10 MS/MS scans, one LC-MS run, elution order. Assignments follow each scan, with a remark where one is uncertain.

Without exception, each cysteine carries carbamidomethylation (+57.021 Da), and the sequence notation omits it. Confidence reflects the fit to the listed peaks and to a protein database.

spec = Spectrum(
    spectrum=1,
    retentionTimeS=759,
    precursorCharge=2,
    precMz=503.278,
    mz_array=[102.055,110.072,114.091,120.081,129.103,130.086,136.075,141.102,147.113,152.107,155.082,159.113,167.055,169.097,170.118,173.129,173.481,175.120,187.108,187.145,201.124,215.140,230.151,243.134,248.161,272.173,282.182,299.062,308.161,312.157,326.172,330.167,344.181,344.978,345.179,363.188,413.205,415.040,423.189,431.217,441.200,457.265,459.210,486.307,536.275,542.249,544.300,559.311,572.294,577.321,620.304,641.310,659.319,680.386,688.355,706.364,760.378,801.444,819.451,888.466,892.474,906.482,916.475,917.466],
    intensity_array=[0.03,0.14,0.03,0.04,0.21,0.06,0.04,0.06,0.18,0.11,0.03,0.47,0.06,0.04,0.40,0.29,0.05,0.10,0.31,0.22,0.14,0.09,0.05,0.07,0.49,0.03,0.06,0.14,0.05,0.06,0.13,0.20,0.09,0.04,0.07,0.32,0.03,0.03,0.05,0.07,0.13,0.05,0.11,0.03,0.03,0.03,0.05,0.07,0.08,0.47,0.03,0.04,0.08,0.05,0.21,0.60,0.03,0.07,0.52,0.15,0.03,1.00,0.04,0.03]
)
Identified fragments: 147.113: y1 | 248.161: y2 | 363.188: y3 | 577.321: y4 | 706.364: y5 | 819.451: y6 | 906.482: y7 | 187.108: b2 | 129.103: y1-18 | 130.086: y1-17 | 230.151: y2-18 | 345.179: y3-18 | 559.311: y4-18 | 688.355: y5-18 | 801.444: y6-18 | 888.466: y7-18 | 169.097: b2-18 | 282.182: b3-18 | 159.113: a2 | 173.129: internal SL-28 | 201.124: internal SL | 215.140: internal LE-28 | 243.134: internal LE | 326.172: internal EK(hib)-18 | 330.167: internal K(hib)D | 344.181: internal EK(hib) | 413.205: internal K(hib)DT-18 | 431.217: internal K(hib)DT | 441.200: internal EK(hib)D-18 | 457.265: internal LEK(hib) | 459.210: internal EK(hib)D | 544.300: internal SLEK(hib) | 572.294: internal LEK(hib)D | 102.055: immonium E
Plausible peptides:
#1 VSLEK(hib)DTK 0.90
PTMs: hydroxyisobutyrylation on K5; From protein: Neurofilament medium polypeptide (Nefm, P08553); Location: 688-695; Observed mass: 1004.541 Da

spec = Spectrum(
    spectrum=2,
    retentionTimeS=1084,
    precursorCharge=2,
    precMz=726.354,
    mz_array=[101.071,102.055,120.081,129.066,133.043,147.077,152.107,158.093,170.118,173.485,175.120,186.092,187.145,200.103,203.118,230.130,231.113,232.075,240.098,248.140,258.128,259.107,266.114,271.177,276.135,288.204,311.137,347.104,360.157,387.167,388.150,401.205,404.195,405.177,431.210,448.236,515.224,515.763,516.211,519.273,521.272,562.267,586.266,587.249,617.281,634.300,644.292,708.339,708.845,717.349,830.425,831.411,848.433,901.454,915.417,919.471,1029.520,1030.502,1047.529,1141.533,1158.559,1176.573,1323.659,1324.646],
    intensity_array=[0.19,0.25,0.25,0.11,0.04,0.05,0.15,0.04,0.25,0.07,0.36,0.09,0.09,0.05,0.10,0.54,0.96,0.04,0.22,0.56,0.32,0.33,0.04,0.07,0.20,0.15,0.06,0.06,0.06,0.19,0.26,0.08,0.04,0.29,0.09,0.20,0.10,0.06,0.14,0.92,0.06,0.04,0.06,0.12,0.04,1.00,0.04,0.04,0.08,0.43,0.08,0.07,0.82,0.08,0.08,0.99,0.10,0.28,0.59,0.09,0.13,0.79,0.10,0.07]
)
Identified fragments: 175.120: y1 | 288.204: y2 | 448.236: y3 | 519.273: y4 | 634.300: y5 | 848.433: y6 | 919.471: y7 | 1047.529: y8 | 1176.573: y9 | 276.135: b2 | 405.177: b3 | 158.093: y1-17 | 271.177: y2-17 | 431.210: y3-17 | 830.425: y6-18 | 831.411: y6-17 | 901.454: y7-18 | 1029.520: y8-18 | 1030.502: y8-17 | 1158.559: y9-18 | 258.128: b2-18 | 259.107: b2-17 | 387.167: b3-18 | 388.150: b3-17 | 515.224: b4-18 | 516.211: b4-17 | 586.266: b5-18 | 587.249: b5-17 | 915.417: b7-18 | 101.071: a1 | 248.140: a2 | 717.349: prec-18^2 | 200.103: internal QA | 232.075: internal AC | 347.104: internal DAC | 401.205: internal AK(hib)D | 102.055: immonium E | 120.081: immonium F | 133.043: immonium C(cam)
Plausible peptides:
#1 QFEQAK(hib)DACLR 0.90
PTMs: hydroxyisobutyrylation on K6; From protein: Gamma-soluble NSF attachment protein (Napg, Q9CWZ7); Location: 50-60; Observed mass: 1450.693 Da

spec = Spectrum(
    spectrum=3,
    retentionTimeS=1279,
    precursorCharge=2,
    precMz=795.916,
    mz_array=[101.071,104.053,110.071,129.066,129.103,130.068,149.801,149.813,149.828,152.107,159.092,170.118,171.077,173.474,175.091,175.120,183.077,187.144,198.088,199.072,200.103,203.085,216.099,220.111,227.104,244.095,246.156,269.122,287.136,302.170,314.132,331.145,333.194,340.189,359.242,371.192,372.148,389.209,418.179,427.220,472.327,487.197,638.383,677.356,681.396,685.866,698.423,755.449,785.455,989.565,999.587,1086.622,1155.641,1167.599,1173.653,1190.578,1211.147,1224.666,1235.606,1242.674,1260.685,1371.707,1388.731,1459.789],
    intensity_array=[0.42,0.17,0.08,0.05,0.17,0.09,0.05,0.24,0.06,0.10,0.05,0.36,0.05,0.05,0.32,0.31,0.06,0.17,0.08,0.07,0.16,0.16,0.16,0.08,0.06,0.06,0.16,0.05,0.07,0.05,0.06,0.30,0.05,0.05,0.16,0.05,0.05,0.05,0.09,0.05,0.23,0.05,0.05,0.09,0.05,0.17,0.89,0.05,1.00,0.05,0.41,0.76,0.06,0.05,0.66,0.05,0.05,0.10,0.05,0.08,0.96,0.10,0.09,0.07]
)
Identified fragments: 175.120: y1 | 246.156: y2 | 359.242: y3 | 472.327: y4 | 698.423: y6 | 785.455: y7 | 999.587: y8 | 1086.622: y9 | 1173.653: y10 | 1260.685: y11 | 1459.789: y13 | 203.085: b2 | 331.145: b3 | 418.179: b4 | 681.396: y6-17 | 1155.641: y10-18 | 1242.674: y11-18 | 1371.707: y12-17 | 685.866: y12-18^2 | 487.197: b5-18 | 175.091: a2 | 198.088: internal QS-18 | 200.103: internal AQ | 216.099: internal QS | 227.104: internal PE | 287.136: internal AQS | 302.170: internal SK(hib) | 340.189: internal PEL | 427.220: internal SPEL | 101.071: immonium Q | 104.053: immonium M
Plausible peptides:
#1 MAQSSSK(hib)SPELLAR 0.90
PTMs: hydroxyisobutyrylation on K7; From protein: Cullin-1 (Cul1, Q9WTX6); Location: 411-424; Observed mass: 1589.817 Da

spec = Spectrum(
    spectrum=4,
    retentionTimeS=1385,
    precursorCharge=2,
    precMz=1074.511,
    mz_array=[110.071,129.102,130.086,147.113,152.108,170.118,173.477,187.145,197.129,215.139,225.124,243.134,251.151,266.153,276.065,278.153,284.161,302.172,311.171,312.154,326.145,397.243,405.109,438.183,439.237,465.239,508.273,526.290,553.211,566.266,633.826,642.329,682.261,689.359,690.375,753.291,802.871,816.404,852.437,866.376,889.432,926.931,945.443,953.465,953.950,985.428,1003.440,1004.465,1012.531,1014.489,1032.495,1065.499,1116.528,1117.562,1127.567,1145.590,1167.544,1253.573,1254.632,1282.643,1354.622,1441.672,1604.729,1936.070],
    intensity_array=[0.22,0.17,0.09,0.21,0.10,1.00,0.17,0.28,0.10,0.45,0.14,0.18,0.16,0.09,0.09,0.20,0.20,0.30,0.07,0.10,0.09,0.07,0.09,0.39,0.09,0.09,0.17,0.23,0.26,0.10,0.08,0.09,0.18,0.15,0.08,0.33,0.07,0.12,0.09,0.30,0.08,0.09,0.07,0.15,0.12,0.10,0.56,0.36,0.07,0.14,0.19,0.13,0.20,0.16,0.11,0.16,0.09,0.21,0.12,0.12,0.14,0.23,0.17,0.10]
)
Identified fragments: 147.113: y1 | 278.153: y2 | 438.183: y3 | 553.211: y4 | 682.261: y5 | 753.291: y6 | 866.376: y7 | 1003.440: y8 | 1116.528: y9 | 1253.573: y10 | 1354.622: y11 | 1441.672: y12 | 1604.729: y13 | 802.871: y13^2 | 243.134: b2 | 1032.495: b8 | 1145.590: b9 | 1282.643: b10 | 129.102: y1-18 | 130.086: y1-17 | 985.428: y8-18 | 225.124: b2-18 | 312.154: b3-18 | 526.290: b4-18 | 689.359: b5-18 | 1014.489: b8-18 | 1127.567: b9-18 | 926.931: b15-18^2 | 215.139: a2 | 302.172: a3 | 1065.499: prec-18^2 | 251.151: internal HL | 276.065: internal DC | 326.145: internal STH | 405.109: internal EDC | 110.071: immonium H
Plausible peptides:
#1 ELSK(hib)YSTHLHLAEDCMK 0.90
PTMs: hydroxyisobutyrylation on K4; From protein: Syntaxin-binding protein 1 (Stxbp1, O08599); Location: 340-356; Observed mass: 2147.007 Da

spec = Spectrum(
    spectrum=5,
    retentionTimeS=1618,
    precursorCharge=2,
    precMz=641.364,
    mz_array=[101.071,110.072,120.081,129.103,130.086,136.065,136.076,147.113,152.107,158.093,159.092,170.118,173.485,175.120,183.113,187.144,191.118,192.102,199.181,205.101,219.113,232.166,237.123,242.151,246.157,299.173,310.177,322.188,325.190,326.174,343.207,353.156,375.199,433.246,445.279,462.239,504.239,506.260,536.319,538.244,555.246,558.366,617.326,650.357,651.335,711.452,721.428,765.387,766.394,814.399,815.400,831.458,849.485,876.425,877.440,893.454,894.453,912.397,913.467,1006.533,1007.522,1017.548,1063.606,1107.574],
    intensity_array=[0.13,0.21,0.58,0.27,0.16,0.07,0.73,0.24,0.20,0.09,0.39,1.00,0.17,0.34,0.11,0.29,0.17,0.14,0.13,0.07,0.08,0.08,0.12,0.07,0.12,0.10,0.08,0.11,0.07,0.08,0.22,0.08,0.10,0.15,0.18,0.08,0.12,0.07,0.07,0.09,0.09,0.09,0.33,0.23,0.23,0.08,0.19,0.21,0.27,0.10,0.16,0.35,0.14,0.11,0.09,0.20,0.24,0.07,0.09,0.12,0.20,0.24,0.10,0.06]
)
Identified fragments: 147.113: y1 | 445.279: y4 | 558.366: y5 | 721.428: y6 | 849.485: y7 | 1063.606: y8 | 219.113: b2 | 433.246: b3 | 129.103: y1-18 | 130.086: y1-17 | 191.118: a2 | 299.173: internal INA | 462.239: internal YINA | 506.260: internal K(hib)QY | 101.071: immonium Q | 120.081: immonium F | 136.076: immonium Y
Plausible peptides:
#1 FAK(hib)QYINAIK 0.75
Observed mass: 1280.713 Da

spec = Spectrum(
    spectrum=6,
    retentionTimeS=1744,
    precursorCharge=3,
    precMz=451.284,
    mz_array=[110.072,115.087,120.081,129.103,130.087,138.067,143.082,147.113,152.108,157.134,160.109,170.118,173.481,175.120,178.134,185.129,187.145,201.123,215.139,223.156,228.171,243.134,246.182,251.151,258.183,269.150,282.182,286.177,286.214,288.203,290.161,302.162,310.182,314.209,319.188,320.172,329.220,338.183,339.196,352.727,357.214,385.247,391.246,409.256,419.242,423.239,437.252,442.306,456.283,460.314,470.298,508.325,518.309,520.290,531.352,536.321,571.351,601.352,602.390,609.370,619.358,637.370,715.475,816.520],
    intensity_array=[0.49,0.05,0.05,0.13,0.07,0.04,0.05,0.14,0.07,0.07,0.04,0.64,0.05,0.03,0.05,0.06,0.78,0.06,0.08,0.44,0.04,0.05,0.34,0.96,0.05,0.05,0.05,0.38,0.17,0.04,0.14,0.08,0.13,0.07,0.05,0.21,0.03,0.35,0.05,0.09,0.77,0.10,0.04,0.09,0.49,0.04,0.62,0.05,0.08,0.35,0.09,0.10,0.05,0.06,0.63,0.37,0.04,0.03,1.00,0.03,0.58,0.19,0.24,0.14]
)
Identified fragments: 147.113: y1 | 246.182: y2 | 460.314: y3 | 531.352: y4 | 602.390: y5 | 715.475: y6 | 816.520: y7 | 251.151: b2 | 338.183: b3 | 437.252: b4 | 536.321: b5 | 637.370: b6 | 319.188: b6^2 | 129.103: y1-18 | 130.087: y1-17 | 228.171: y2-18 | 442.306: y3-18 | 320.172: b3-18 | 419.242: b4-18 | 518.309: b5-18 | 619.358: b6-18 | 223.156: a2 | 409.256: a4 | 508.325: a5 | 609.370: a6 | 115.087: internal AA-28 | 143.082: internal AA | 157.134: internal LA-28 | 185.129: internal LA | 187.145: internal TL-28 | 201.123: internal LS | 215.139: internal TL | 258.183: internal AK(hib)-28 | 286.177: internal AK(hib) | 286.214: internal K(hib)V-28 | 314.209: internal K(hib)V | 357.214: internal AAK(hib) | 385.247: internal AK(hib)V | 456.283: internal AAK(hib)V | 470.298: internal LAAK(hib) | 110.072: immonium H
Plausible peptides:
#1 HLSVVTLAAK(hib)VK 0.90
PTMs: hydroxyisobutyrylation on K10; From protein: COP9 signalosome complex subunit 7a (Cops7a, Q9CZ04); Location: 98-109; Observed mass: 1350.830 Da

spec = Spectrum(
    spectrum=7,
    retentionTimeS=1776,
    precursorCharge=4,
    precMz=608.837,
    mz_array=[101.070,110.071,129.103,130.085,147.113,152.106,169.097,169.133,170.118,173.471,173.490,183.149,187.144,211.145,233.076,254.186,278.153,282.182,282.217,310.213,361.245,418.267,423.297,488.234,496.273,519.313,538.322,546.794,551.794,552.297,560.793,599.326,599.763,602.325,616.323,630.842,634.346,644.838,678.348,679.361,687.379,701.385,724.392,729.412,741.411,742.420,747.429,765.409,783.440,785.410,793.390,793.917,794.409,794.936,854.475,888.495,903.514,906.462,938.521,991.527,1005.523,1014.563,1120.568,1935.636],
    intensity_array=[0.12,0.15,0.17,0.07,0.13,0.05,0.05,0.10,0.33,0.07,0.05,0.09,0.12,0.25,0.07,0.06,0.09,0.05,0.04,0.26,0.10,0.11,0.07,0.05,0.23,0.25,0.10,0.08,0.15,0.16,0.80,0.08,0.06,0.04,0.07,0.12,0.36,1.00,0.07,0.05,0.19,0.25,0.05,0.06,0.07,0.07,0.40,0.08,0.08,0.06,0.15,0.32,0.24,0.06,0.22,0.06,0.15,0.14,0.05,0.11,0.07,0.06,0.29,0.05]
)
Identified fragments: 147.113: y1 | 361.245: y2 | 418.267: y3 | 519.313: y4 | 634.346: y5 | 747.429: y6 | 903.514: y8 | 599.326: b5 | 783.440: b7 | 854.475: b8 | 991.527: b9 | 496.273: b9^2 | 1120.568: b10 | 560.793: b10^2 | 644.838: b12^2 | 701.385: b13^2 | 765.409: b14^2 | 793.917: b15^2 | 129.103: y1-18 | 130.085: y1-17 | 616.323: y5-18 | 729.412: y6-18 | 1014.563: y9-17 | 551.794: b10-18^2 | 785.410: b15-17^2 | 169.097: internal PA | 282.182: internal PAI | 488.234: internal DTGK(hib) | 101.070: immonium Q | 110.071: immonium H | 552.297: b10-18^2 isotope
Plausible peptides:
#1 RLEAELAAHEPAIQGVLDTGK(hib)K 0.90
PTMs: hydroxyisobutyrylation on K21; From protein: Spectrin alpha chain, non-erythrocytic 1 (Sptan1, P16546); Location: 1808-1829; Observed mass: 2431.319 Da

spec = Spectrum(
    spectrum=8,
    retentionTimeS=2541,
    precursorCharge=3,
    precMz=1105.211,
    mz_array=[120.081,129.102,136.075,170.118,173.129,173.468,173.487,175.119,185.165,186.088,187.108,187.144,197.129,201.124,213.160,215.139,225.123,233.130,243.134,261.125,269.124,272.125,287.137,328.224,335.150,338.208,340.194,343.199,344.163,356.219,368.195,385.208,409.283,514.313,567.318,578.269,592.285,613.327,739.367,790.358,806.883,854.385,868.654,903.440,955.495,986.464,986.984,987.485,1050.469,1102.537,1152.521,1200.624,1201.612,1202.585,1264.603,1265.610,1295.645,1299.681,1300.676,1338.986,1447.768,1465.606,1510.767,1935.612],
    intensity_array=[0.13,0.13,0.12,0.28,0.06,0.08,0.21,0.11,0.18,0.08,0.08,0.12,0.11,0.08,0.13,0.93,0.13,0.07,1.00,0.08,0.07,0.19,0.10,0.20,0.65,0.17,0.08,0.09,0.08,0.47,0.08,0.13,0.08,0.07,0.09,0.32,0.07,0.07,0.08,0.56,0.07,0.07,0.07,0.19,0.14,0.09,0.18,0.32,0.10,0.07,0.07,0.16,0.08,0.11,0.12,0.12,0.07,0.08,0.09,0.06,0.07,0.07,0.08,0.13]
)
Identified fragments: 175.119: y1 | 335.150: y2 | 578.269: y4 | 790.358: y6 | 903.440: y7 | 1050.469: y8 | 1264.603: y9 | 1510.767: y11 | 986.984: y15^2 | 243.134: b2 | 356.219: b3 | 1299.681: y10-64 | 225.123: b2-18 | 338.208: b3-18 | 215.139: a2 | 328.224: a3 | 173.129: internal TV-28 | 185.165: internal LV-28 | 186.088: internal GQ | 201.124: internal TV | 213.160: internal LV | 233.130: internal PY-28 | 261.125: internal PY | 269.124: internal GQT-18 | 272.125: internal VGD | 287.137: internal GQT | 385.208: internal LVGD | 120.081: immonium F | 136.075: immonium Y | 987.485: y15^2 isotope | 1265.610: y9 isotope | 1300.676: y10-64 isotope
Plausible peptides:
#1 EILVGDVGQTVDDPYTTFVK(hib)M(ox)LPDKDCR 0.40
Observed mass: 3312.611 Da

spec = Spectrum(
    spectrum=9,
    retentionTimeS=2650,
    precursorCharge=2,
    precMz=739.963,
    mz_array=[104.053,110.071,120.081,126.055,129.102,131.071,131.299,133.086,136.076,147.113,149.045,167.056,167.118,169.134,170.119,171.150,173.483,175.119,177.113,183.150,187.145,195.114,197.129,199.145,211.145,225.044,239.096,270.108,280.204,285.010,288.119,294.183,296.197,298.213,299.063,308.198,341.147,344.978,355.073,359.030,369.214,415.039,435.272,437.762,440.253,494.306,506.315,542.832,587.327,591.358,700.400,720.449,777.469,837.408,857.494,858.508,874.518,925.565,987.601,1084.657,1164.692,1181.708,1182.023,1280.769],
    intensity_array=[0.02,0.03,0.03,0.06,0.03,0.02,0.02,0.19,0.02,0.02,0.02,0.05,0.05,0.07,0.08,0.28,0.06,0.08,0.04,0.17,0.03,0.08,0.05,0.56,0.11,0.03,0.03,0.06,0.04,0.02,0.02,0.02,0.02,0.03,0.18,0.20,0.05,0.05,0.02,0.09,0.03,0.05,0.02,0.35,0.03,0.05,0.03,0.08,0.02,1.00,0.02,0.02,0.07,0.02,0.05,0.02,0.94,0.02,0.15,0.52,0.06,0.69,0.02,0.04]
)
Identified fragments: 175.119: y1 | 435.272: y3 | 506.315: y4 | 720.449: y5 | 777.469: y6 | 874.518: y7 | 437.762: y7^2 | 987.601: y8 | 494.306: y8^2 | 1084.657: y9 | 542.832: y9^2 | 1181.708: y10 | 591.358: y10^2 | 1280.769: y11 | 199.145: b2 | 298.213: b3 | 857.494: y7-17 | 1164.692: y10-17 | 280.204: b3-18 | 171.150: a2 | 167.118: internal PP-28 | 169.134: internal VP-28 | 183.150: internal PL-28 | 195.114: internal PP | 197.129: internal VP | 211.145: internal PL | 294.183: internal VPP | 296.197: internal VVP | 308.198: internal PPL | 369.214: internal PGK(hib) | 440.253: internal PGK(hib)A | 120.081: immonium F
Plausible peptides:
#1 VVVPPLPGK(hib)AFLR 0.90
PTMs: hydroxyisobutyrylation on K9; From protein: Sorting nexin-3 (Snx3, O70492); Location: 87-99; Observed mass: 1477.911 Da

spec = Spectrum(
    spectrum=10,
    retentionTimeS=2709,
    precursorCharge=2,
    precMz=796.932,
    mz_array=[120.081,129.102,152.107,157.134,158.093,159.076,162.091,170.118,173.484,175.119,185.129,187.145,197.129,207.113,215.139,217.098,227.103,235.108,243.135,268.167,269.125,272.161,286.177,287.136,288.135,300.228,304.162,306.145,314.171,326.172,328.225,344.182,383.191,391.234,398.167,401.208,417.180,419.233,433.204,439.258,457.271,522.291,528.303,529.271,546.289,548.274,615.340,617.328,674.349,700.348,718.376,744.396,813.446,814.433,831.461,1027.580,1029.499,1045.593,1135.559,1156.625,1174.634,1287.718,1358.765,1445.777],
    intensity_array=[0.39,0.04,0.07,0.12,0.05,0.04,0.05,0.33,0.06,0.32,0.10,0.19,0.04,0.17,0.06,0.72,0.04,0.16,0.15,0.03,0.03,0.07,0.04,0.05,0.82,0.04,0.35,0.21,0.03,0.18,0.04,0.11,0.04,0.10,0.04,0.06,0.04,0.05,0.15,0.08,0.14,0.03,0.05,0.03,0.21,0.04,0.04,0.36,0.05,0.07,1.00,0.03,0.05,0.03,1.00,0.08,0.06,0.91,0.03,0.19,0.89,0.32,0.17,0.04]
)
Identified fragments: 175.119: y1 | 304.162: y2 | 433.204: y3 | 546.289: y4 | 617.328: y5 | 718.376: y6 | 831.461: y7 | 1045.593: y8 | 1174.634: y9 | 1287.718: y10 | 1358.765: y11 | 1445.777: y12 | 235.108: b2 | 306.145: b3 | 419.233: b4 | 548.274: b5 | 158.093: y1-17 | 287.136: y2-17 | 813.446: y7-18 | 814.433: y7-17 | 1027.580: y8-18 | 1156.625: y9-18 | 217.098: b2-18 | 288.135: b3-18 | 744.396: b6-18 | 207.113: a2 | 391.234: a4 | 157.134: internal AL-28 | 159.076: internal SA | 185.129: internal AL | 187.145: internal LT-28 | 197.129: internal LT-18 | 215.139: internal LT | 243.135: internal LE | 268.167: internal LTA-18 | 272.161: internal SAL | 286.177: internal LTA | 300.228: internal K(hib)L-28 | 314.171: internal ALE | 326.172: internal EK(hib)-18 | 328.225: internal K(hib)L | 344.182: internal EK(hib) | 528.303: internal ALEK(hib) | 120.081: immonium F
Plausible peptides:
#1 FSALEK(hib)LTALEER 0.90
PTMs: hydroxyisobutyrylation on K6; From protein: Spectrin beta chain (Sptbn2, Q68FG2); Location: 2069-2081; Observed mass: 1591.849 Da

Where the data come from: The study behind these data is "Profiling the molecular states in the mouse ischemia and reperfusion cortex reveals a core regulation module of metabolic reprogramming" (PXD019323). Organism(s): Mus musculus. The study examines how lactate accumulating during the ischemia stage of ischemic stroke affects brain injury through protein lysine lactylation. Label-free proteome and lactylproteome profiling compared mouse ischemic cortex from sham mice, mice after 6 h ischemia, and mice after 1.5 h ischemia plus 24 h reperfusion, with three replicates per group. The digest was prepared with trypsin. Acquisition: HCD on Q Exactive Plus.